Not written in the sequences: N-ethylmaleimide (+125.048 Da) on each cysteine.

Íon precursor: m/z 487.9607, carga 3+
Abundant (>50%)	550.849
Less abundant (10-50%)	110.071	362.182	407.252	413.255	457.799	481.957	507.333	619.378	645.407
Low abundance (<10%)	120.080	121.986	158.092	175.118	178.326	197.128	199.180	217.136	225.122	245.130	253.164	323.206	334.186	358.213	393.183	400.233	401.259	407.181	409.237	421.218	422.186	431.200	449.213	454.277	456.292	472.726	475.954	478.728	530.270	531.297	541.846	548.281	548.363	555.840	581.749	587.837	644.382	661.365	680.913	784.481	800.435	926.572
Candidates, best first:
- (pyro)-QLHSVLRPFLLR	99%
Theoretical neutral mass: 1460.8616 Da
Explained intensity: 88%
Bond coverage: 9 of 11
Residues whose order the peaks leave open: Q1-L2, P8-F9
Peak assignments: y1 (175.118), y5 (645.407), y5^2 (323.206), y6^2 (401.259), y7^2 (457.799), y8^2 (507.333), y9^2 (550.849), y10^2 (619.378), y10^3 (413.255), b2 (225.122), b3 (362.182), b4 (449.213), b5 (548.281), b6 (661.365), b7^2 (409.237), b9^2 (531.297), b10^2 (587.837), b11^2 (644.382), y1-NH3 (158.092), y6-NH3 (784.481), y9-H2O^2 (541.846), b4-H2O (431.200), b5-H2O (530.270), b7-NH3 (800.435), b7-H2O^2 (400.233), a2 (197.128), a3 (334.186), a4 (421.218), prec-H2O^3 (481.957), internal PF (245.130), internal PFL (358.213), internal SVLR (456.292), imm H (110.071), imm F (120.080)

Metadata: The study's record names Yarrowia lipolytica and Rhodotorula toruloides. Recorded for this sample: strain: IFO0880; material: cells; method: label-free data-dependent acquisition, Orbitrap Fusion Lumos. Protease: trypsin. Acquired with HCD fragmentation.